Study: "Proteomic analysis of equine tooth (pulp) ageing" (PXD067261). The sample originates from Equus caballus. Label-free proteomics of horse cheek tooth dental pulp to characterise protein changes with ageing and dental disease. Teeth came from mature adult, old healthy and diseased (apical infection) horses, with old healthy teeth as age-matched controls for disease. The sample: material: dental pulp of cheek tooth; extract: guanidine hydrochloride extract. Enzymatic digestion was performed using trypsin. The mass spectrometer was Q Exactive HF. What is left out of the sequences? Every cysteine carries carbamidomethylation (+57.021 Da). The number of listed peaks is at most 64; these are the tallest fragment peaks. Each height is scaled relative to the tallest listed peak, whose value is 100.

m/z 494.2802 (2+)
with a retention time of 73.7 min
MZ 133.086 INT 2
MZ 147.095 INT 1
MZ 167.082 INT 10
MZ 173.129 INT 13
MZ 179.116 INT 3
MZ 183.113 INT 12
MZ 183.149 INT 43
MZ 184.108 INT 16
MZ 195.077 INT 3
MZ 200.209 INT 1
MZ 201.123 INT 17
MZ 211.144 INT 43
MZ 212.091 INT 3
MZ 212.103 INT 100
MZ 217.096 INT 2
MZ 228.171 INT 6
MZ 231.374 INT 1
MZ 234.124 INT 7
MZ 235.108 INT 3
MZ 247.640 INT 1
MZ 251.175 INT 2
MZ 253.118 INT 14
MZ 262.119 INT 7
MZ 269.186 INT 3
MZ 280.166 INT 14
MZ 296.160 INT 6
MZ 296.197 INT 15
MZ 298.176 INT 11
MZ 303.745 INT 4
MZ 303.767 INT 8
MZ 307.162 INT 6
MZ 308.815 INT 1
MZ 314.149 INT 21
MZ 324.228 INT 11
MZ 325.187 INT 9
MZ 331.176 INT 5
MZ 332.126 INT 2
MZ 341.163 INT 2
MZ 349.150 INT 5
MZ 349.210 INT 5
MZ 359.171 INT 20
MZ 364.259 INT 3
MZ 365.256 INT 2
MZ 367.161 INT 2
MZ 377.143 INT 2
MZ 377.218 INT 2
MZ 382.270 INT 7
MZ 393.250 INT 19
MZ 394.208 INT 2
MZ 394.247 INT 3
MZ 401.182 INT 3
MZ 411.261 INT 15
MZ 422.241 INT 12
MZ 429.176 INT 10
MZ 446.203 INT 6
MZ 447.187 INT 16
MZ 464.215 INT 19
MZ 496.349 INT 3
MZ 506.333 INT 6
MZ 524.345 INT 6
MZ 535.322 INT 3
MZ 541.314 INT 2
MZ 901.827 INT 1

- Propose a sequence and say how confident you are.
  1. ISLPLPNFS (probable)

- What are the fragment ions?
  173.129 (a2), 183.113 (b2-H2O), 201.123 (b2), 235.108 (y2-H2O), 253.118 (y2), 280.166 (internal SLP-H2O), 296.197 (b3-H2O), 298.176 (internal SLP), 324.228 (internal LPL), 325.187 (internal LPN), 349.150 (y3-H2O), 359.171 (internal PNF), 367.161 (y3), 393.250 (b4-H2O), 411.261 (b4), 422.241 (internal PLPN), 446.203 (y4-H2O), 447.187 (y4-NH3), 464.215 (y4), 496.349 (a5), 506.333 (b5-H2O), 524.345 (b5)

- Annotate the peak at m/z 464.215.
  Ion: y4. m/z: 464.215. Corresponds to the last 4 residues (PNFS), charge 1+.